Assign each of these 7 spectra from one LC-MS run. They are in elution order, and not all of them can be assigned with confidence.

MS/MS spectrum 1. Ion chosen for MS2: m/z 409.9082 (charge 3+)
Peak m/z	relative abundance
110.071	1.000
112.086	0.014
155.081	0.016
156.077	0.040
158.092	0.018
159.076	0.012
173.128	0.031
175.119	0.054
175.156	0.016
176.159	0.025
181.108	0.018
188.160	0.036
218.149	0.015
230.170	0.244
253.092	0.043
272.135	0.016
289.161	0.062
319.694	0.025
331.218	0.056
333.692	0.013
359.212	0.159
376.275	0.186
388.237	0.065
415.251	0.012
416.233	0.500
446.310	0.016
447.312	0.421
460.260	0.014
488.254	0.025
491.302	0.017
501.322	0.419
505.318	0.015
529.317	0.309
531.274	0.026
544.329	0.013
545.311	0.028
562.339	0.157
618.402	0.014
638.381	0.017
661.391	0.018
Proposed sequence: [+229.1629]-AEVHDAK[+229.1629] (50%)
Labelled peaks: 376.275 y1; 447.312 y2; 562.339 y3; 529.317 b3; 333.692 b4++; 544.329 y3-H2O; 545.311 y3-NH3; 501.322 a3; 253.092 internal-HD; 110.071 imm. H; 230.170 intact tag

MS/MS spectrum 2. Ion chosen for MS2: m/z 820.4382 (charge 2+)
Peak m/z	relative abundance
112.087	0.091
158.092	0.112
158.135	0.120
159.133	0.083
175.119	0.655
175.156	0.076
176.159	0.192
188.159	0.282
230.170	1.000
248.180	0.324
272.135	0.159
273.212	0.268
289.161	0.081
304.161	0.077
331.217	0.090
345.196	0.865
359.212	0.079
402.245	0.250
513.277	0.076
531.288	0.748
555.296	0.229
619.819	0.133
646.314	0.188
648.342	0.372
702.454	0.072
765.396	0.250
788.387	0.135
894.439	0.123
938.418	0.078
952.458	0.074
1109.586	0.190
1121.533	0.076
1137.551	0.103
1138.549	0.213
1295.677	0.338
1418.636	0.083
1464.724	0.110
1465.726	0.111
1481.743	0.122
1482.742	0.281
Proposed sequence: unassigned

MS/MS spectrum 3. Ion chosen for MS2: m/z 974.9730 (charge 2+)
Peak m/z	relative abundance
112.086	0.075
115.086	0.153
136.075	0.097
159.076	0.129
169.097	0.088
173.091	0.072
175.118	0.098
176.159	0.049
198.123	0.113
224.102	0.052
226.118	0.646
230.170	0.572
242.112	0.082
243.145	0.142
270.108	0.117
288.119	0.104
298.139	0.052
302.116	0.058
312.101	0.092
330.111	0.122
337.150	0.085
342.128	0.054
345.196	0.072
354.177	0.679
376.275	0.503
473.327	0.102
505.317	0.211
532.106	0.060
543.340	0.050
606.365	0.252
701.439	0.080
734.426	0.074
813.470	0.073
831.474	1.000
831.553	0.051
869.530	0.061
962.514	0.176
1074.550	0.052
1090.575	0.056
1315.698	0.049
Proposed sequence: no confident match

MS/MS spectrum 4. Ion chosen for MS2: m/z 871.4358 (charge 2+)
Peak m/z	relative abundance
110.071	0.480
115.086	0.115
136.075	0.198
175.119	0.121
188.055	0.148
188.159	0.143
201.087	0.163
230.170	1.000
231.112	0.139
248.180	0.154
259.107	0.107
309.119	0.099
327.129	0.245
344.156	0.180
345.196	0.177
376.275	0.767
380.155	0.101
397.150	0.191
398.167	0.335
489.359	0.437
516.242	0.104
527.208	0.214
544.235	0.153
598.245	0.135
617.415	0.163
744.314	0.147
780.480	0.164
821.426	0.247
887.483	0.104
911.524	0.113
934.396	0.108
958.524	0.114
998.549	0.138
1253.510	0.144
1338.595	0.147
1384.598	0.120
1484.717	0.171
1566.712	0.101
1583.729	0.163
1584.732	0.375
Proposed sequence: unidentified

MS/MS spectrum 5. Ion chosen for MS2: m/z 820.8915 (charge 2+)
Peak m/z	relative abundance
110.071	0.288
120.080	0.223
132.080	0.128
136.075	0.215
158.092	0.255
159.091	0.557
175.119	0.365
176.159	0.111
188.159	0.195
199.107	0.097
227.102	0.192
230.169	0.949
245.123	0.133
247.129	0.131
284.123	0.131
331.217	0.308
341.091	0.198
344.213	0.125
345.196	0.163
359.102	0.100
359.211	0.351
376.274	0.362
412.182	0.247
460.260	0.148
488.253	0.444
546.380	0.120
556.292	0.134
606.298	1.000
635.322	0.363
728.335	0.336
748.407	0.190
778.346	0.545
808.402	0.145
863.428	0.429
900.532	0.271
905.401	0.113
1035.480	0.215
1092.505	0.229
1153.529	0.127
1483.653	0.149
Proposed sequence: none found

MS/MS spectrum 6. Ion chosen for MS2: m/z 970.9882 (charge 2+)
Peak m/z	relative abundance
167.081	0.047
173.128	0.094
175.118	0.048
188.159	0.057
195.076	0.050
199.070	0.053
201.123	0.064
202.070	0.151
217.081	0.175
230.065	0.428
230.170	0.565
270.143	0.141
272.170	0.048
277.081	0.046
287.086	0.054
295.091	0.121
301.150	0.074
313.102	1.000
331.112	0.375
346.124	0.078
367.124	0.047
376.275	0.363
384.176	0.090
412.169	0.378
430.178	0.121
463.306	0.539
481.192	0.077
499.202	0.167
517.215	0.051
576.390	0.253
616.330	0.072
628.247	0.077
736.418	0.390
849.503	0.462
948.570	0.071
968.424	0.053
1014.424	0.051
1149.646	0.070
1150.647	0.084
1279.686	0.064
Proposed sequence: unassigned

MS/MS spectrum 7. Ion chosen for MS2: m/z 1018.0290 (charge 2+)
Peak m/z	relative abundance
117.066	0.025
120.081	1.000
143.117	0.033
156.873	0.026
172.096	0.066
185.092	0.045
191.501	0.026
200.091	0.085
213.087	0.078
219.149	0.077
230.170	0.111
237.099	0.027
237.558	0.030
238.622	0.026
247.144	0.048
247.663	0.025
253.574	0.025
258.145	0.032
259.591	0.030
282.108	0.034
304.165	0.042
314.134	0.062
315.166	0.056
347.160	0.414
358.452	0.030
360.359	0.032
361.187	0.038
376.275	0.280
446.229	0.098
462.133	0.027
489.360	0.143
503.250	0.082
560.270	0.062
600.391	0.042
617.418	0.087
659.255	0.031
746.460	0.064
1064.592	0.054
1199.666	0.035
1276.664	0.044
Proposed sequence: unidentified

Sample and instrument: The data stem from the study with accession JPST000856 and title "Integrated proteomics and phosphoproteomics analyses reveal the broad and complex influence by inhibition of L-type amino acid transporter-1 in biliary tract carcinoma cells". Sample origin: Homo sapiens. Experimental condition: strain: KKU-213; material: biliary tract cancer cells; extract: whole proteome. Proteins were cut into peptides with trypsin. MS used: Q Exactive.